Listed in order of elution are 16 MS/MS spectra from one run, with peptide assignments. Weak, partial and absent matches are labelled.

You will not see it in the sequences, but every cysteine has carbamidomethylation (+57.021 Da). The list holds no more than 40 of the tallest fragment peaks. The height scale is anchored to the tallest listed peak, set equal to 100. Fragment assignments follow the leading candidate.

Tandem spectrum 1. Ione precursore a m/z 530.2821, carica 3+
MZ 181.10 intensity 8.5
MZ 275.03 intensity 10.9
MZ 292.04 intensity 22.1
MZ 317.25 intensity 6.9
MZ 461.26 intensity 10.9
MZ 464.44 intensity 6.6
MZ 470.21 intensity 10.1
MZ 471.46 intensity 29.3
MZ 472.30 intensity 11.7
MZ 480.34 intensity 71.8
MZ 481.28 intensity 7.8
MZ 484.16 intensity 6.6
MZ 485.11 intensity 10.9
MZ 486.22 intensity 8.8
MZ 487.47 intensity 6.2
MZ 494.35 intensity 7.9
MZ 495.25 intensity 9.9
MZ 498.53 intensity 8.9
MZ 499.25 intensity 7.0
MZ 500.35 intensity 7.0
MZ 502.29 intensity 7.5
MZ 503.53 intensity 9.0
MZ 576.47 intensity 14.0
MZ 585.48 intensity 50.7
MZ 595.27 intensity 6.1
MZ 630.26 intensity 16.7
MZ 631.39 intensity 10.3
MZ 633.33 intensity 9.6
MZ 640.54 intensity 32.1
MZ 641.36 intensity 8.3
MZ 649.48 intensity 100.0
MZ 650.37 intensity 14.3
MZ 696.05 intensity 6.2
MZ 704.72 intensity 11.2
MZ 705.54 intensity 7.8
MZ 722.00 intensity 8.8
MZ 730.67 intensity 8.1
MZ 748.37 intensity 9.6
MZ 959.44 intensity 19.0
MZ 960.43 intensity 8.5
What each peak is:
461.26 y4
633.33 y6
317.25 y6^2
748.37 y7
959.44 y9
480.34 y9^2
585.48 y11^2
649.48 y12^2
292.04 b2
630.26 b5
722.00 b13^2
640.54 y12-H2O^2
275.03 b2-NH3
499.25 b4-H2O
500.35 b4-NH3
576.47 y11-H2O^2 or y5
960.43 y9+i
Best match: YQKPIPNDGDKVSK 0.99
Taxon: Trypanosoma cruzi

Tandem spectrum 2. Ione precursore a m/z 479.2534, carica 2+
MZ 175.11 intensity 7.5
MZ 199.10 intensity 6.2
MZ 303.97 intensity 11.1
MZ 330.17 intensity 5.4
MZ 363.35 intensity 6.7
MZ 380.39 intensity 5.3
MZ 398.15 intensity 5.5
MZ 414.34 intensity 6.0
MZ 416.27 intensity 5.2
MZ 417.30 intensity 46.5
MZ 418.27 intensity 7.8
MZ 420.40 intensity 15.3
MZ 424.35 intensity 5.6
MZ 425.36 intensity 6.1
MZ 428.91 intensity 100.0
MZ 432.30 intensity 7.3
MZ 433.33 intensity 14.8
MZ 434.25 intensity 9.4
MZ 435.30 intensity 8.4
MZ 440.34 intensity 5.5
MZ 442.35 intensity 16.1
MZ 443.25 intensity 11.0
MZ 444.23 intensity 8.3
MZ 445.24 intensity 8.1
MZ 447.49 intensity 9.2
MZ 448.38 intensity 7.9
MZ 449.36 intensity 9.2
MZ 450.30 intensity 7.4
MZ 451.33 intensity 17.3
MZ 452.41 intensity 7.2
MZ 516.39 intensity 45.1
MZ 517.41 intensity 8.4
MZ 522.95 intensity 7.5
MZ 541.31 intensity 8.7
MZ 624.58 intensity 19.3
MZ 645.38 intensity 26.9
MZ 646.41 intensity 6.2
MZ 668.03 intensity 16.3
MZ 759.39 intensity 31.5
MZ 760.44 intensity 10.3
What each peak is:
175.11 y1
417.30 y3
516.39 y4
645.38 y5
759.39 y6
380.39 y6^2
428.91 y7^2
199.10 b2
442.35 b4
541.31 b5
424.35 b4-H2O
418.27 y3+i
517.41 y4+i
646.41 y5+i
760.44 y6+i
Best match: TPNEVIER 0.99
Taxon: Trypanosoma cruzi

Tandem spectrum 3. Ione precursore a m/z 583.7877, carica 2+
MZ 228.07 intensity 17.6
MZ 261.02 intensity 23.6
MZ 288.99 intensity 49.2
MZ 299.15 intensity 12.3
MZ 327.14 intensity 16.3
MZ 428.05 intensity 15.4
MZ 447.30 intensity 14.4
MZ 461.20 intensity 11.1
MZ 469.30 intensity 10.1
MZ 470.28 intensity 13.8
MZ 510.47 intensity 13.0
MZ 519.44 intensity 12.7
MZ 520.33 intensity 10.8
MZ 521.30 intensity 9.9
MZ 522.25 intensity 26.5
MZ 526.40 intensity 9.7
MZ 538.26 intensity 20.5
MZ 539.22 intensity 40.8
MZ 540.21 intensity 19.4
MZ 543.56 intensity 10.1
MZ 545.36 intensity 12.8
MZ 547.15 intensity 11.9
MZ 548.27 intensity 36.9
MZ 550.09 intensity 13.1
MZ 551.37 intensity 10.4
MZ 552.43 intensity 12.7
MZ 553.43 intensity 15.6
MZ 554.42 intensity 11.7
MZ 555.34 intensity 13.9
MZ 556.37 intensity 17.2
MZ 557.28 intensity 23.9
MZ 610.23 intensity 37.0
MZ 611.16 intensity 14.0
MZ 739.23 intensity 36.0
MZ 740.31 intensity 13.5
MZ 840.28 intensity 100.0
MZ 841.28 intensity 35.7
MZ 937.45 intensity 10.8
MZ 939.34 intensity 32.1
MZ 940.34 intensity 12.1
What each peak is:
447.30 y4
610.23 y5
739.23 y6
840.28 y7
939.34 y8
470.28 y8^2
548.27 y10^2
228.07 b3
327.14 b4
428.05 b5
557.28 b6
299.15 a4
539.22 b6-H2O or y10-H2O^2
611.16 y5+i
740.31 y6+i
841.28 y7+i
940.34 y8+i
Best match: AGVVTEYENGK 0.99

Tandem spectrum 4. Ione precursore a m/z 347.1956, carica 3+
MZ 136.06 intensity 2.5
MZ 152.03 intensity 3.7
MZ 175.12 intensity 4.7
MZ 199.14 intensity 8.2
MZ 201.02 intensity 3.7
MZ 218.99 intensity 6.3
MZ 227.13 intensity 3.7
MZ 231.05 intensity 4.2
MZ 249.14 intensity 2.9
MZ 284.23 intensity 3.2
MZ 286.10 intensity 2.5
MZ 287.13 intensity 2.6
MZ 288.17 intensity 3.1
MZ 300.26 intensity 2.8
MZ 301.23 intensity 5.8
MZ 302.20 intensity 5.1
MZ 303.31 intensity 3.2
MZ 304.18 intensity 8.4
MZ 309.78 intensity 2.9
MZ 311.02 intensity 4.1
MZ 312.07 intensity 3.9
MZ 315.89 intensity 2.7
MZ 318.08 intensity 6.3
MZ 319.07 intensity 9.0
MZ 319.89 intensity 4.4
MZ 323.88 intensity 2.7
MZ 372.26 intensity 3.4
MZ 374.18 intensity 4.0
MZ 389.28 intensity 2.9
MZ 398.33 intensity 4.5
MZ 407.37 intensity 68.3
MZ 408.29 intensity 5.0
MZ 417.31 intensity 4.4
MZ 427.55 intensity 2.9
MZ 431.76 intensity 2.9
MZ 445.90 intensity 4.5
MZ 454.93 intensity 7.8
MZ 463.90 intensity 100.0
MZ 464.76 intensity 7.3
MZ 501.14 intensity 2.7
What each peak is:
287.13 y2
374.18 y3
407.37 y7^2
463.90 y8^2
227.13 b2
199.14 a2
Best match: LLRPSVSHM 0.99
Taxon: Trypanosoma cruzi

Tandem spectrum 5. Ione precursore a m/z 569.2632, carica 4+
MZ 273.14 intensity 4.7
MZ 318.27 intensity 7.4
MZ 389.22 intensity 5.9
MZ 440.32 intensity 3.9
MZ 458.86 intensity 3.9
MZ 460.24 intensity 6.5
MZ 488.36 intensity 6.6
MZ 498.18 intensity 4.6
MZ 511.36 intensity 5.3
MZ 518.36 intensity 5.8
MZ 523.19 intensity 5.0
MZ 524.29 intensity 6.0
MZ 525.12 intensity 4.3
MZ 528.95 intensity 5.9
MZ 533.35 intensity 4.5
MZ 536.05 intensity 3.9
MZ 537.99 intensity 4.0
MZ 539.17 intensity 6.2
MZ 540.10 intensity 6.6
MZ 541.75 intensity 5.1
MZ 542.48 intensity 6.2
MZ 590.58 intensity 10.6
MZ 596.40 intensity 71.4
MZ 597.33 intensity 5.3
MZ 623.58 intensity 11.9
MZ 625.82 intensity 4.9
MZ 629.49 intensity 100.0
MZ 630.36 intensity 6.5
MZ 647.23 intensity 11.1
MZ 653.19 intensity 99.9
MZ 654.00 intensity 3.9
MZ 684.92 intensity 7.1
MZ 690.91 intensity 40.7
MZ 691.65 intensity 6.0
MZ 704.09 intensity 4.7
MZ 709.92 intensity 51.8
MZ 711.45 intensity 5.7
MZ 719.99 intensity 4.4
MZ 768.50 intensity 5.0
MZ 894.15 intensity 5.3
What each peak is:
625.82 y13^2
768.50 y16^2
894.15 y19^2
596.40 y19^3
629.49 y20^3
653.19 y21^3
690.91 y22^3
709.92 y23^3
318.27 b3
389.22 b4
488.36 b5
590.58 y19-H2O^3
623.58 y20-H2O^3
647.23 y21-H2O^3
Best match: FGLAVGGHNGNGGDAAAGDDSMRK 0.90

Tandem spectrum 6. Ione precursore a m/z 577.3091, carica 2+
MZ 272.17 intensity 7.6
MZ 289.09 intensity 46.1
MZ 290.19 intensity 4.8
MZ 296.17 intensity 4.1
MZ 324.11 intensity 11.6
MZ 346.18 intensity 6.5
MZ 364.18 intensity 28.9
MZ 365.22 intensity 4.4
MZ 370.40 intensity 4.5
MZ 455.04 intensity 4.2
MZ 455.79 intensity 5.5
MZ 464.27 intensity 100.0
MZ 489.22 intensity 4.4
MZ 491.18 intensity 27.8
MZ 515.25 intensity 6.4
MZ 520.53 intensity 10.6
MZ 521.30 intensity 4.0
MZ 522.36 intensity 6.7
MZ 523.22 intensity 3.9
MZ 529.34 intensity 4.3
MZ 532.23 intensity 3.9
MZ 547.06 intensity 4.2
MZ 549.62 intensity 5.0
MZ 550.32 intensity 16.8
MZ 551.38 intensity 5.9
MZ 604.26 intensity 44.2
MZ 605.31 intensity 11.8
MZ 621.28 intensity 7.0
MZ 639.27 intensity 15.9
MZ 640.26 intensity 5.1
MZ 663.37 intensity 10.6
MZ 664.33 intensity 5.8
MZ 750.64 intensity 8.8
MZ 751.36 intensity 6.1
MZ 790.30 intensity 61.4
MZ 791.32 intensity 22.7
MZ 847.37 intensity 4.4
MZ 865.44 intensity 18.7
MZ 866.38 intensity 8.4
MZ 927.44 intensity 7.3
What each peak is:
289.09 y2
491.18 y4
604.26 y5
790.30 y6
927.44 y7
464.27 y7^2
364.18 b3
550.32 b4
663.37 b5
865.44 b7
272.17 y2-NH3
346.18 b3-H2O
532.23 b4-H2O
847.37 b7-H2O
522.36 a4
365.22 b3+i
551.38 b4+i
605.31 y5+i
664.33 b5+i
791.32 y6+i
866.38 b7+i
Best match: LLHWISDNR 0.99
Taxon: Trypanosoma cruzi

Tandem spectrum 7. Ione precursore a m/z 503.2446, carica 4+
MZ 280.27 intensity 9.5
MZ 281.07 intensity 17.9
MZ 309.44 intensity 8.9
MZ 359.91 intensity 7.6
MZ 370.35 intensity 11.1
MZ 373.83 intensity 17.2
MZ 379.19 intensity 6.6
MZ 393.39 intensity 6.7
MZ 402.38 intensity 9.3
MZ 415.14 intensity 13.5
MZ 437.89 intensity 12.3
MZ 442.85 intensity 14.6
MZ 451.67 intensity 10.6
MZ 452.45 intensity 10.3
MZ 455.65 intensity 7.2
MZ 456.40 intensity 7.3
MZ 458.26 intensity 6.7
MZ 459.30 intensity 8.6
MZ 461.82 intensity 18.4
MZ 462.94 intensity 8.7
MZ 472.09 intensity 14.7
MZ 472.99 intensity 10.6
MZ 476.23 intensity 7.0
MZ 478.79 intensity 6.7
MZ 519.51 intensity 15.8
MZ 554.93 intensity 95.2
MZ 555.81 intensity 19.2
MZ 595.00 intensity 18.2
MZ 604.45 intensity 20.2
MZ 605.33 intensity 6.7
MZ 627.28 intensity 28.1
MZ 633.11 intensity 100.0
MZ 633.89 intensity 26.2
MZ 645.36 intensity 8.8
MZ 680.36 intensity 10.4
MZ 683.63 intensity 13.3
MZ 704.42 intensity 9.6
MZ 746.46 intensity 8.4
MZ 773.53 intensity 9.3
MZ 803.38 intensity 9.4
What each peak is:
379.19 y3
461.82 y7^2
519.51 y8^2
554.93 y9^2
370.35 y9^3
604.45 y10^2
683.63 y12^2
645.36 b5
746.46 b6
373.83 b6^2
803.38 b7
402.38 b7^2
451.67 b8^2
442.85 b8-H2O^2
627.28 b5-H2O or y16-H2O^3
633.11 y11^2 or y16^3
Best match: LDRPYTGVADCFVHTMK 0.99
Taxon: Trypanosoma cruzi

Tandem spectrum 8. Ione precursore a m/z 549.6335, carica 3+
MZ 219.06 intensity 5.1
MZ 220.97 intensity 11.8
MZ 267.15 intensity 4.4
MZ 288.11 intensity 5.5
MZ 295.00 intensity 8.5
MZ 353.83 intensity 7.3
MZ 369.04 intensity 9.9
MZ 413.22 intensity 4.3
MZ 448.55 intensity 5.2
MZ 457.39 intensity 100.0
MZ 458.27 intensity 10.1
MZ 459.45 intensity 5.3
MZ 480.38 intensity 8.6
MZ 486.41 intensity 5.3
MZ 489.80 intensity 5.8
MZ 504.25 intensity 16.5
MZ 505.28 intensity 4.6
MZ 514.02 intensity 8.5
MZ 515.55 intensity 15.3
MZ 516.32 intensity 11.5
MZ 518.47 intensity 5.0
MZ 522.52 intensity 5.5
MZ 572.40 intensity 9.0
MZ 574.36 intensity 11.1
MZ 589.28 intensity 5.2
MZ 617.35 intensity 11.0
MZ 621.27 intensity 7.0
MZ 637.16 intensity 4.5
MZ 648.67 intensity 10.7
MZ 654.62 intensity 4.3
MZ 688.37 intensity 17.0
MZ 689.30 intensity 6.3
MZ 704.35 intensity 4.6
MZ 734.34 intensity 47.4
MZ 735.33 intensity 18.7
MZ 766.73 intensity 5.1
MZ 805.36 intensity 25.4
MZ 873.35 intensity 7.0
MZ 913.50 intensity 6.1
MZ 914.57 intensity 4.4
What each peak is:
288.11 y2
504.25 y4
617.35 y5
688.37 y6
913.50 y8
457.39 y8^2
514.02 y9^2
621.27 b5
734.34 b6
480.38 b8^2
572.40 b10^2
505.28 y4+i
689.30 y6+i
735.33 b6+i
914.57 y8+i
Best match: TREAYIPQALESLR 0.99

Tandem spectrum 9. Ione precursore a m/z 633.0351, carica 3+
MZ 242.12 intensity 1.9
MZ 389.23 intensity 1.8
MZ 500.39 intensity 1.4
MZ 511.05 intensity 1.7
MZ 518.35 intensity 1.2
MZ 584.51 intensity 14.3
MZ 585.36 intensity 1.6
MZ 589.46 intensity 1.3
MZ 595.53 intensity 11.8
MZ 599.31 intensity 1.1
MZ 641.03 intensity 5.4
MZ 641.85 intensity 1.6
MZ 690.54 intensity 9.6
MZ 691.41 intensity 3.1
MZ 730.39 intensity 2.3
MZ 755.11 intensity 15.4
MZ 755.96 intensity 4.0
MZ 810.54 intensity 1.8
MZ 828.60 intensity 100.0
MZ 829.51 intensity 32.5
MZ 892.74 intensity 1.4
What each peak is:
584.51 y10^2
641.03 y11^2
690.54 y12^2
755.11 y13^2
828.60 y14^2
595.53 y15^3
730.39 b6
Best match: IKFEVLPAPTRDEILR 0.90
Taxon: Trypanosoma cruzi

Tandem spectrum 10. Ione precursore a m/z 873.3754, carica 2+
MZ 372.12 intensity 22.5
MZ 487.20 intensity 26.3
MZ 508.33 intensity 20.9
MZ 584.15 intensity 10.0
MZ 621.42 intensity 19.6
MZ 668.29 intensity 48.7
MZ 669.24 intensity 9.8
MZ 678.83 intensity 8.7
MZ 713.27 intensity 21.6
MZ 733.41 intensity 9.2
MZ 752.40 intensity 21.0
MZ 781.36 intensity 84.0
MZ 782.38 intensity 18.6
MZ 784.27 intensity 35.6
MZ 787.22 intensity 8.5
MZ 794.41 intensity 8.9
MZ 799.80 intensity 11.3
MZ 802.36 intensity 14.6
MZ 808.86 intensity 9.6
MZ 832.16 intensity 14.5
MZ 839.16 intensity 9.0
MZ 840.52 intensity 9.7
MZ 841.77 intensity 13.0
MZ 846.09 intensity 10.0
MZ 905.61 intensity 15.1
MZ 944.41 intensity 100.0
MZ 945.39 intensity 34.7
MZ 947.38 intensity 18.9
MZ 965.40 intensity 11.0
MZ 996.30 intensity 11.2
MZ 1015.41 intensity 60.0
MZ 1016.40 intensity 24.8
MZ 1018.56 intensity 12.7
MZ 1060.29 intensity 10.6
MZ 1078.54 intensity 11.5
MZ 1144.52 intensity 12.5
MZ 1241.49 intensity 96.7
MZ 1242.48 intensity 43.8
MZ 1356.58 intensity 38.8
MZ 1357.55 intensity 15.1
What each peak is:
508.33 y4
668.29 y5
781.36 y6
944.41 y7
1015.41 y8
1144.52 y9
1241.49 y10
621.42 y10^2
1356.58 y11
678.83 y11^2
752.40 y12^2
808.86 y13^2
802.36 b7
965.40 b8
1078.54 b9
372.12 b3-H2O
487.20 b4-H2O
584.15 b5-H2O
713.27 b6-H2O
784.27 b7-H2O
947.38 b8-H2O
669.24 y5+i
782.38 y6+i
945.39 y7+i
1016.40 y8+i
1242.48 y10+i
1357.55 y11+i
Best match: ELM[Oxidation]DPEAYLCTMEK 0.99
Taxon: Trypanosoma cruzi

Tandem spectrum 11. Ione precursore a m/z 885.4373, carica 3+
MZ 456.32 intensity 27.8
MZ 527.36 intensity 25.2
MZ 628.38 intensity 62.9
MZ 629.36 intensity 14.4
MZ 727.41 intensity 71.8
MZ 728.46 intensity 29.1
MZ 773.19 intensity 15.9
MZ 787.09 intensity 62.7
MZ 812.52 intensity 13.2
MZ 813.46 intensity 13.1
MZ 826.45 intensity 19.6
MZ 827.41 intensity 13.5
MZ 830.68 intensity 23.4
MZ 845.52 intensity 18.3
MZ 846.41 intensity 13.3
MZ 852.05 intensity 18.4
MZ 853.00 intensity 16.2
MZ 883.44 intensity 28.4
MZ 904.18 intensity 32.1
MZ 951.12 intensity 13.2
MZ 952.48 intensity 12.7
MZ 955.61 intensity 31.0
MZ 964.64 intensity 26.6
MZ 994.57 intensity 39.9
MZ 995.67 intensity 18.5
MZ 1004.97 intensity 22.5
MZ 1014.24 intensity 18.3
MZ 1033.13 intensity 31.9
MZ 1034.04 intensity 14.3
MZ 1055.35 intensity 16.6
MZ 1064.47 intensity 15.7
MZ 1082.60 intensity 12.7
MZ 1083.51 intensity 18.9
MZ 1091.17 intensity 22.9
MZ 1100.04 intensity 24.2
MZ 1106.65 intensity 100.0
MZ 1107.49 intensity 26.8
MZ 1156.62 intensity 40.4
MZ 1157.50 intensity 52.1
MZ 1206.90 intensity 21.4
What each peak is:
456.32 y4
527.36 y5
628.38 y6
727.41 y7
826.45 y8
994.57 y10
787.09 y15^2
904.18 y17^2
1033.13 y19^2
1106.65 y20^2
1206.90 y22^2
1082.60 b9
773.19 b13^2
964.64 b17^2
1014.24 b18^2
1100.04 b20^2
955.61 b17-H2O^2
1004.97 b18-H2O^2
1091.17 b20-H2O^2
1064.47 b19^2 or b9-H2O
629.36 y6+i
728.46 y7+i
827.41 y8+i
995.67 y10+i
Best match: ELTVFEEPHNAMM[Oxidation]DPAVVTALPAR 0.50; alternatively ELTVFEEPHNAM[Oxidation]MDPAVVTALPAR 0.45
Too few site-determining ions to place the modification firmly.
Taxon: Trypanosoma cruzi

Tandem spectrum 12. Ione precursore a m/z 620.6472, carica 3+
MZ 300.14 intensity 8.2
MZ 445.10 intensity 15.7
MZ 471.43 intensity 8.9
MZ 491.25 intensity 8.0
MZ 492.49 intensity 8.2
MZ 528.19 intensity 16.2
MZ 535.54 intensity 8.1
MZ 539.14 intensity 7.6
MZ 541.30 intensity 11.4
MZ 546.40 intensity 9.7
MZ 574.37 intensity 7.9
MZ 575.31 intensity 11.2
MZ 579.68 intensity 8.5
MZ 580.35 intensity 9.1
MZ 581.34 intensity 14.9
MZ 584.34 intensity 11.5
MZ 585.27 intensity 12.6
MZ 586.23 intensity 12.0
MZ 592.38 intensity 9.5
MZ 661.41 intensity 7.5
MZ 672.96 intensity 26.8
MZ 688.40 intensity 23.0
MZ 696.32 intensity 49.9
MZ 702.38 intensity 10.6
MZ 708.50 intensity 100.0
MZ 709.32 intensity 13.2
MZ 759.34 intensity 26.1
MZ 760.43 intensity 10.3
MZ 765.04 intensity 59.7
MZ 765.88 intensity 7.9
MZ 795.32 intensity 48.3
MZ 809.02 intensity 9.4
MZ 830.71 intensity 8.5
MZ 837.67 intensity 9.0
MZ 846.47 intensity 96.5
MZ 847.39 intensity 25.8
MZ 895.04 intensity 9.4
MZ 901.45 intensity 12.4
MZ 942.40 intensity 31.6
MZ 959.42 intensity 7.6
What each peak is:
541.30 y4
688.40 y5
759.34 y6
959.42 y8
579.68 y10^2
672.96 y11^2
708.50 y12^2
765.04 y13^2
895.04 y15^2
702.38 b6
901.45 b8
809.02 b14^2
471.43 y8-H2O^2
846.47 y7 or y14^2
760.43 y6+i
Best match: APYLAWAQLSAFCHPK 0.99
Taxon: Trypanosoma cruzi

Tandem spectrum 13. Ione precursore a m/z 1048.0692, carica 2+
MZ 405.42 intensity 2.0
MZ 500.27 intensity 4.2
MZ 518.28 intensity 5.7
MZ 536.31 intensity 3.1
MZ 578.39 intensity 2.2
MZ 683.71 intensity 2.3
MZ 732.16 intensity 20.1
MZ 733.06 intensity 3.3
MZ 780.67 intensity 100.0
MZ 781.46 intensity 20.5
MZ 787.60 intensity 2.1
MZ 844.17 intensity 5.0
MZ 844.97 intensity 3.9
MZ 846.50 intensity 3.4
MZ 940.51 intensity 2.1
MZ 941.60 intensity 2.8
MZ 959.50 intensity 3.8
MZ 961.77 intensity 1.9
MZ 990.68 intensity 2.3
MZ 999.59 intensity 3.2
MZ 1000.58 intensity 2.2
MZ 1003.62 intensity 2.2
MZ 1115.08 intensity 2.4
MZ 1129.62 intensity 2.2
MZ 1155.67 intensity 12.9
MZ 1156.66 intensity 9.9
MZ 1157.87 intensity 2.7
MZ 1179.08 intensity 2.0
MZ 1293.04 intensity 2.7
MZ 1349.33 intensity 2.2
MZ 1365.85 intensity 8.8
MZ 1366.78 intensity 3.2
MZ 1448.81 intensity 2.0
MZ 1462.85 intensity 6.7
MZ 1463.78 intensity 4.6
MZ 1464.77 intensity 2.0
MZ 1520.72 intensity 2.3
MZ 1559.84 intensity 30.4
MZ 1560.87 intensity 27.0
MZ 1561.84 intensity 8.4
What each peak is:
846.50 y8
959.50 y9
1155.67 y11
578.39 y11^2
1365.85 y13
1462.85 y14
732.16 y14^2
1559.84 y15
780.67 y15^2
536.31 b5
940.51 b9
941.60 y9-H2O
518.28 b5-H2O
1156.66 y11+i
1366.78 y13+i
1463.78 y14+i
1560.87 y15+i
Best match: FGTTEPPPLPVLAVDEATLK 0.90
Taxon: Trypanosoma cruzi

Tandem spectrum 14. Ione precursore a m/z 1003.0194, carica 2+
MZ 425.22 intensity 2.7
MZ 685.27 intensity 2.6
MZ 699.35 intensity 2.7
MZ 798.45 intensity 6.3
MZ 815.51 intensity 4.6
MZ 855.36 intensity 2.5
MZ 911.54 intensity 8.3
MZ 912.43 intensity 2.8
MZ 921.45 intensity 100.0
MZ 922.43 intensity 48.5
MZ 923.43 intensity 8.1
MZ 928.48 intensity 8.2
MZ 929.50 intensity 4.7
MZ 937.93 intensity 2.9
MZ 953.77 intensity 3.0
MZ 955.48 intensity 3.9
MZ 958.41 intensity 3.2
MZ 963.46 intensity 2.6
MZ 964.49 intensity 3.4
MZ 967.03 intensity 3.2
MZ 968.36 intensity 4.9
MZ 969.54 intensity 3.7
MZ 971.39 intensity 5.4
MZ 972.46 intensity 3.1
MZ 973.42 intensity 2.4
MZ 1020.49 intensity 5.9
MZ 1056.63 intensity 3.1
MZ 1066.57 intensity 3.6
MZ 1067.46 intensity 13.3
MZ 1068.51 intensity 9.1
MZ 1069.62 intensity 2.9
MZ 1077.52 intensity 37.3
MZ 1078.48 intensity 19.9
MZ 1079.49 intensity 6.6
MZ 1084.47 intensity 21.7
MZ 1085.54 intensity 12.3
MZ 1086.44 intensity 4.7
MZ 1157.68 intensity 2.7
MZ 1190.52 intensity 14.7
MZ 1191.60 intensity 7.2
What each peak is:
921.45 y8
1020.49 y9
1077.52 y10
1190.52 y11
815.51 b7
928.48 b8
1084.47 b10
685.27 b6-NH3
798.45 b7-NH3
911.54 b8-NH3
968.36 b9-NH3
1066.57 b10-H2O
1067.46 b10-NH3
1056.63 a10
912.43 b8-NH3+i
922.43 y8+i
929.50 b8+i
969.54 b9-NH3+i
1068.51 b10-NH3+i
1078.48 y10+i
1085.54 b10+i
1191.60 y11+i
Best match: VLEDMNLLGVPFNDVTTK 0.90
Taxon: Trypanosoma cruzi

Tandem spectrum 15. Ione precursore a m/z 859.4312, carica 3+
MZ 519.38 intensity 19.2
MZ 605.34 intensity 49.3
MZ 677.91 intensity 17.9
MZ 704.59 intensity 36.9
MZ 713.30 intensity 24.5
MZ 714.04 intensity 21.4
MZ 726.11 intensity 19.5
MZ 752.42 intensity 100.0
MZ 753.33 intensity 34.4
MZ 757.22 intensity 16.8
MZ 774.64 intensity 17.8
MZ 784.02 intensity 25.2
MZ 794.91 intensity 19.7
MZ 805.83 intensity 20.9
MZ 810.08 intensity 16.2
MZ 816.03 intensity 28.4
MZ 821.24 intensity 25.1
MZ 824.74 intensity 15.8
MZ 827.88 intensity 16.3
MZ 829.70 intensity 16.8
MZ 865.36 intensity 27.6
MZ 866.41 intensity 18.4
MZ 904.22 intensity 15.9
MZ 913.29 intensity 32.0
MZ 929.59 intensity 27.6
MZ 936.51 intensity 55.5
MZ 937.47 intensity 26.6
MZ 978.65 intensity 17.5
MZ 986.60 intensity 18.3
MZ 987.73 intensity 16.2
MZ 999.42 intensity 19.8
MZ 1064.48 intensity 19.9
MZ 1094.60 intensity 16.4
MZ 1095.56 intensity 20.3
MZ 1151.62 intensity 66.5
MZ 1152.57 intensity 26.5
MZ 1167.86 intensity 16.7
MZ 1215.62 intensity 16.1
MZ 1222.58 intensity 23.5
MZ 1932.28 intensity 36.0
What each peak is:
605.34 y5
752.42 y6
865.36 y7
936.51 y8
1064.48 y9
1151.62 y10
1222.58 y11
1167.86 y20^2
999.42 b8
677.91 b11^2
713.30 b12^2
757.22 b13^2
821.24 b14^2
913.29 b16^2
986.60 b17^2
1095.56 b9-NH3
704.59 b12-H2O^2
904.22 b16-H2O^2
1094.60 b19^2 or b9-H2O
753.33 y6+i
866.41 y7+i
937.47 y8+i
1152.57 y10+i
Best match: ELNDIREELNQASQAIFSEELK 0.99
Taxon: Trypanosoma cruzi

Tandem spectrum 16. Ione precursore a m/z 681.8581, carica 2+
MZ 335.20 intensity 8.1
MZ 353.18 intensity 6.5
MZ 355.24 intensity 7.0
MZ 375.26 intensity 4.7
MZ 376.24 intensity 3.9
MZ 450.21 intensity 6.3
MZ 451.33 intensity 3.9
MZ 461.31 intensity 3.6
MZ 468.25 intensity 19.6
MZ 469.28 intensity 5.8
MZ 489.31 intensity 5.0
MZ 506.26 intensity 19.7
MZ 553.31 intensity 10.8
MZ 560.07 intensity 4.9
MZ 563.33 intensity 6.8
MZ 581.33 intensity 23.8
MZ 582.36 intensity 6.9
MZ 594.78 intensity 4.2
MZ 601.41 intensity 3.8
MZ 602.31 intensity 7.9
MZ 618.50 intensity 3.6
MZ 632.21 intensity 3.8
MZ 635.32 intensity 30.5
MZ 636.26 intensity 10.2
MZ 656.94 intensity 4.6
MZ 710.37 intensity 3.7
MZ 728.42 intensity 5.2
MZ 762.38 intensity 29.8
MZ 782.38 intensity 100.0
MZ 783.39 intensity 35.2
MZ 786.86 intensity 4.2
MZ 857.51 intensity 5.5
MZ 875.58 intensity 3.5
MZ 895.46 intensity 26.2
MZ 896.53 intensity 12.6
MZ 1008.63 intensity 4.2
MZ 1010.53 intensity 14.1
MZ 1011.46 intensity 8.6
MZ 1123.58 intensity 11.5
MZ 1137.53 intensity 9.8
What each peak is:
375.26 y3
506.26 y4
635.32 y5
782.38 y6
895.46 y7
1010.53 y8
1123.58 y9
353.18 b3
468.25 b4
581.33 b5
728.42 b6
857.51 b7
594.78 b10^2
489.31 y4-NH3
335.20 b3-H2O
450.21 b4-H2O
563.33 b5-H2O
710.37 b6-H2O
553.31 a5 or y9-H2O^2
469.28 b4+i
582.36 b5+i
636.26 y5+i
783.39 y6+i
896.53 y7+i
1011.46 y8+i
Best match: [Gln->pyro-Glu]-QKLDLFEMLSR 0.99
Taxon: Trypanosoma cruzi

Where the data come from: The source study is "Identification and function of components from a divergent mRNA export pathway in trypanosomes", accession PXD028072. The sample is from Trypanosoma cruzi Dm28c. The study looks for protein interactors of the mRNA export factors TcSub2 and TceIF4AIII in Trypanosoma cruzi, to find new parts of the trypanosome mRNA maturation and export machinery. Each bait purification is paired with a wild-type control purification. The sample: strain: Dm28c; treatment: pull-down bait TcSub2. The protease here was trypsin. Spectra from LTQ Orbitrap XL ETD. Expect fragment mass errors of up to 0.5 m/z.